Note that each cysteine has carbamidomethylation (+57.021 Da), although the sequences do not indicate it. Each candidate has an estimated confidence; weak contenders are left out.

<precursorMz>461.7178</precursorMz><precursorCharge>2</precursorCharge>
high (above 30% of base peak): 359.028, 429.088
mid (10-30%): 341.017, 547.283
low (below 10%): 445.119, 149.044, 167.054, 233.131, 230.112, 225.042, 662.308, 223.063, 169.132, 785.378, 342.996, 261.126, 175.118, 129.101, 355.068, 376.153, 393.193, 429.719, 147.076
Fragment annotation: y1 at 175.12, y5 at 547.28, y6 at 662.31, b2 at 261.13, b3 at 376.15, a2 at 233.13, precursor-CH4SO²⁺ at 429.72
Best candidate: M[+15.9949]LDPSTSR, fairly confident, 90%
PTMs: oxidation on M1
Chemical formula: C36H63N11O15S
Calculated monoisotopic mass: 921.4226 Da
Precursor error: -1.7 ppm
Intensity explained: 11%

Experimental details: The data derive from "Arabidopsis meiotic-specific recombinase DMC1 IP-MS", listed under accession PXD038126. organism=Arabidopsis thaliana. Conditions of this sample: treatment: anti-FLAG immunoprecipitation. Digestion of the proteins employed trypsin. Setup: Orbitrap Fusion Lumos, HCD.